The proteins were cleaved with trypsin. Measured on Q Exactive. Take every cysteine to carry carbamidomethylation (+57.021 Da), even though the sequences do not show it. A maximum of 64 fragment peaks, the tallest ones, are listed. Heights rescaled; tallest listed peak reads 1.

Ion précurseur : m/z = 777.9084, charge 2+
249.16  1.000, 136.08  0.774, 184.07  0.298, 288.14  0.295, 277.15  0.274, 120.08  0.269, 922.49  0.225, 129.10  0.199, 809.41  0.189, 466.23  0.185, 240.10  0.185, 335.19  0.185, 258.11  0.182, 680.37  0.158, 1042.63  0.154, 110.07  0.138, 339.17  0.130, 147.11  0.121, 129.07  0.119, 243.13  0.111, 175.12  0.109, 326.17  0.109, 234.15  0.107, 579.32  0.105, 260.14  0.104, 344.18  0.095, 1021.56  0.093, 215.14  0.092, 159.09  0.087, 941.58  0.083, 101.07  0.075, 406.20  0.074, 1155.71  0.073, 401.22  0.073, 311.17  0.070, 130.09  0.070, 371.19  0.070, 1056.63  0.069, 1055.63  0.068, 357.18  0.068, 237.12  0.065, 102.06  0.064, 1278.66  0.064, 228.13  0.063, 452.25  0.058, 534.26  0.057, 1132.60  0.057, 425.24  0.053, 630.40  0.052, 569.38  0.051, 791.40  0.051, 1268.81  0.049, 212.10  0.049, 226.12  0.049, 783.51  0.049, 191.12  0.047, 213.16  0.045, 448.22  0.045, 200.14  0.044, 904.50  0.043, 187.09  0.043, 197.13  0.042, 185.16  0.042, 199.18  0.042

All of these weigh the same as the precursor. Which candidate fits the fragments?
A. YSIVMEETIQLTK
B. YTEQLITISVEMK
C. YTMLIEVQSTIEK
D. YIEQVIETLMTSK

Chosen: D (YIEQVIETLMTSK). How many b and y ions does each candidate match? 1 for A, 1 for B, 1 for C and 13 for D.

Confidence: 0.99
Annotated peaks: 101.07 = Imm-Q, 102.06 = Imm-E, 129.10 = y1-18, 130.09 = y1-17, 136.08 = Imm-Y, 147.11 = y1, 185.16 = VI-28 internal, 197.13 = TL-18 internal, 200.14 = QV-28 internal, 213.16 = VI internal, 215.14 = TL internal, 228.13 = QV internal, 234.15 = y2, 240.10 = EQ-18 internal, 243.13 = IE internal, 249.16 = a2, 258.11 = EQ internal, 277.15 = b2, 326.17 = IET-18 internal, 335.19 = y3, 339.17 = EQV-18 internal, 344.18 = IET internal, 357.18 = EQV internal, 371.19 = IEQ internal, 406.20 = b3, 448.22 = y4-18, 466.23 = y4, 534.26 = b4, 579.32 = y5, 680.37 = y6, 791.40 = y7-18, 809.41 = y7, 904.50 = y8-18, 922.49 = y8, 1021.56 = y9, 1132.60 = y10-17, 1278.66 = y11